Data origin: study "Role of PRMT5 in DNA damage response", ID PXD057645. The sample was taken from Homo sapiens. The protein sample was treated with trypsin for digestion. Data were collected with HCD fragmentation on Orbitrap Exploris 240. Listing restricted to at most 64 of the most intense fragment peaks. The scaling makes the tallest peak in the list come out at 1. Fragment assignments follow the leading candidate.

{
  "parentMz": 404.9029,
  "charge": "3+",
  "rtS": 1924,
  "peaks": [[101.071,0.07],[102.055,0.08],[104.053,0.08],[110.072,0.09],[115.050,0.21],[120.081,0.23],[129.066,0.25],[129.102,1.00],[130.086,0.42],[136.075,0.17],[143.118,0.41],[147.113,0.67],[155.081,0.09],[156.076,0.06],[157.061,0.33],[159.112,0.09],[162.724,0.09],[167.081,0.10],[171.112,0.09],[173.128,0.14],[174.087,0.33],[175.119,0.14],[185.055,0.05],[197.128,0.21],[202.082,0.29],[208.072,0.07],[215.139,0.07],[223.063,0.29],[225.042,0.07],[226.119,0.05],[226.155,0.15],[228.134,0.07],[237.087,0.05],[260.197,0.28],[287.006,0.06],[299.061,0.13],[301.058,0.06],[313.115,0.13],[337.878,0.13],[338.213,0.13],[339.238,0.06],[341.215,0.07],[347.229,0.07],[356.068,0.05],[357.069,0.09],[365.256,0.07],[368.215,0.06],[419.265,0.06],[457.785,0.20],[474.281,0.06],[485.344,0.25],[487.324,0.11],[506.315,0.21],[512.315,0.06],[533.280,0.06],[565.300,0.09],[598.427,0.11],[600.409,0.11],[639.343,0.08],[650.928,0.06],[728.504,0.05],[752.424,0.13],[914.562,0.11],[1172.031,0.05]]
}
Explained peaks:
  147.113 y1+ +K
  260.197 y2+ +L
  487.324 y4+ +NL
  600.409 y5+ +I
  728.504 y6+ +K
  914.562 y8+ +GE
  457.785 y8++
  506.315 y9++ +P
  337.878 y9+++
  202.082 b2+ +NS
  129.102 y1-H2O+
  130.086 y1-NH3+
  185.055 b2-NH3+
  174.087 a2+
  341.215 internal INL
  639.343 internal PGEKIN
  102.055 imm. E
  338.213 y9+++ 13C
Top candidate: NSPGEKINLLK - almost certain
Modifications: none | Formula: C53H93N15O17 | Mass error: -0.4 ppm | Matched intensity: 44% | Cleavages seen: 7 of 10 | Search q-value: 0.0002 | Protein match: Interferon-inducible double-stranded RNA-dependent protein kinase activator A (PRKRA, O75569) | Location: 220-230 | Taxon: Homo sapiens | Observed mass: 1211.687 Da